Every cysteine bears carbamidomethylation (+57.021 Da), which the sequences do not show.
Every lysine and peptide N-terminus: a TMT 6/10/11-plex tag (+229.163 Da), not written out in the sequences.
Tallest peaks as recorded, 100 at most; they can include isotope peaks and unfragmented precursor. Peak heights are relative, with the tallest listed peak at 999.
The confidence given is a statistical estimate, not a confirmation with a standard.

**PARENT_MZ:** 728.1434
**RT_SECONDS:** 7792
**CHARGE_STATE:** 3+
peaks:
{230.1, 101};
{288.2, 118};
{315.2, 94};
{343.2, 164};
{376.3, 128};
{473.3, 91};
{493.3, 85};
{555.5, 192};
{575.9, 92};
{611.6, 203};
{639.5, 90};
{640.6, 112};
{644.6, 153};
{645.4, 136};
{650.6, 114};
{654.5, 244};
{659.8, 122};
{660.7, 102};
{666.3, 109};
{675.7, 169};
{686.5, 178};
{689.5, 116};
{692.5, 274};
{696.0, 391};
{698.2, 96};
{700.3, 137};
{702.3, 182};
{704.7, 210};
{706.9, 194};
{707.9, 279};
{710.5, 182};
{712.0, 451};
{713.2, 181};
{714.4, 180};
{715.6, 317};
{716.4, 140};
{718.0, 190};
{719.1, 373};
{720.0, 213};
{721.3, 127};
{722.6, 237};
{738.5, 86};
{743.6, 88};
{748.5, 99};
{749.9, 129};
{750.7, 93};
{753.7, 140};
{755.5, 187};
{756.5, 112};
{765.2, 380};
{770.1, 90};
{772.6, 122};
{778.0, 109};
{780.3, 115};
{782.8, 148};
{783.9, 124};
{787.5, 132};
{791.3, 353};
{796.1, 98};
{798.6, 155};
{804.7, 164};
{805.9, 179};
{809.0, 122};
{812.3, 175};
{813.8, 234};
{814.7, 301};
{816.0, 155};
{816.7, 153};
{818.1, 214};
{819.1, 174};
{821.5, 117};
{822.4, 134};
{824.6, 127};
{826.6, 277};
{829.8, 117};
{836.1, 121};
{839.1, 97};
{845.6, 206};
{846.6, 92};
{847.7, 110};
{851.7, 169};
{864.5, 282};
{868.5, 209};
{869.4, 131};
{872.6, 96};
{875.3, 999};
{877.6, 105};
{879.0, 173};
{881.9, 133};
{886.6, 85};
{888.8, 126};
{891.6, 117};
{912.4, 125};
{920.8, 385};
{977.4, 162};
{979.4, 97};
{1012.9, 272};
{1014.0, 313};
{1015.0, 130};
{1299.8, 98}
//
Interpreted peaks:
| m/z | ion |
|---|---|
| 376.3 | y1+ +K |
| 765.2 | y10++ |
| 814.7 | y11++ +V |
| 920.8 | y13++ +IV |
| 343.2 | b1+ +I |
| 555.5 | b3+ +IV |
| 654.5 | b4+ +V |
| 611.6 | b7++ +PLK |
| 812.3 | b11++ |
| 868.5 | b12++ +L |
| 315.2 | a1+ |
| 864.5 | b6+ or y12++ |
Candidate sequences:
#1 IIVVPLKENSALAK [0.99]
Elemental formula: C93[13C]12H183N20[15N]3O25 | Intensity explained: 16% | Bond coverage: 7 of 13 | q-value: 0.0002 | From protein: Kinesin-like protein KIF13A (KIF13A, Q9H1H9) | Species: Homo sapiens | Precursor neutral mass: 2181.408 Da

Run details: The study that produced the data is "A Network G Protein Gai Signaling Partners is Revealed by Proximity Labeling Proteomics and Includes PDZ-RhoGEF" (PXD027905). Species: Homo sapiens. Digest: trypsin. Tandem mass spectra were obtained on Orbitrap Fusion by means of CID fragmentation. Fragment tolerance: 0.5 m/z.